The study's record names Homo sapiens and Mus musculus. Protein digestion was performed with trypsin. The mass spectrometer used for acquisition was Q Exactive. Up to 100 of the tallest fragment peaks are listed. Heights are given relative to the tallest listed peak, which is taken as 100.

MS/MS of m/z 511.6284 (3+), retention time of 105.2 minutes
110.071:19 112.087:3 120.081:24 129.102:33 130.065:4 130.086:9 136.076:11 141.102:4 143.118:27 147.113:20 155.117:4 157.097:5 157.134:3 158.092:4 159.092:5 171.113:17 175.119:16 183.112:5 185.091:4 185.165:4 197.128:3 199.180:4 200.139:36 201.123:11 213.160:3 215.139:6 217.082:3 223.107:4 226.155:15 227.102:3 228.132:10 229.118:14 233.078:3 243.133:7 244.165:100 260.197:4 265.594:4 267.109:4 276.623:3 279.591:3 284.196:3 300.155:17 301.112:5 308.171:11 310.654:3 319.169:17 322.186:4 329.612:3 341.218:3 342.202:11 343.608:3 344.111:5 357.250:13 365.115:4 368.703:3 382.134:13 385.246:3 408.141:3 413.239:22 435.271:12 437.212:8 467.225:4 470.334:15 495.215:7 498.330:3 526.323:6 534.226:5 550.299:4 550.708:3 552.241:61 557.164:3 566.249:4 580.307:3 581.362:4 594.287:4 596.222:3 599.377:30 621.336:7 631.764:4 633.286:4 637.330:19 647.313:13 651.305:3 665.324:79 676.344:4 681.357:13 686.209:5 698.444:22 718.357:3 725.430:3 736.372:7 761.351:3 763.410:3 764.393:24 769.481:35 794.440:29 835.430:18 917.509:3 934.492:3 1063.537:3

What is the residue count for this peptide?
14 residues long.

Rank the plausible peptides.
AVHEDIVAVELLPK (99%)

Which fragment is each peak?
| m/z | ion |
|---|---|
| 147.11 | y1 +K |
| 244.17 | y2 +P |
| 357.25 | y3 +L |
| 470.33 | y4 +L |
| 599.38 | y5 +E |
| 698.44 | y6 +V |
| 769.48 | y7 +A |
| 385.25 | y7^2 |
| 171.11 | b2 +AV |
| 308.17 | b3 +H |
| 437.21 | b4 +E |
| 552.24 | b5 +D |
| 276.62 | b5^2 |
| 665.32 | b6 +I |
| 764.39 | b7 +V |
| 835.43 | b8 +A |
| 934.49 | b9 +V |
| 1063.54 | b10 +E |
| 129.10 | y1-H2O |
| 130.09 | y1-NH3 |
| 226.16 | y2-H2O |
| 581.36 | y5-H2O |
| 534.23 | b5-H2O |
| 647.31 | b6-H2O |
| 143.12 | a2 |
| 637.33 | a6 |
| 185.17 | internal IV-CO |
| 201.12 | internal DI-CO |
| 213.16 | internal IV |
| 215.14 | internal EL-CO |
| 229.12 | internal DI |
| 243.13 | internal EL |
| 267.11 | internal HE |
| 284.20 | internal IVA |
| 300.16 | internal AVE |
| 342.20 | internal VEL |
| 382.13 | internal HED |
| 413.24 | internal AVEL |
| 110.07 | Imm-H |

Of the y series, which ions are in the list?
y1, y2, y3, y4, y5, y6 and y7.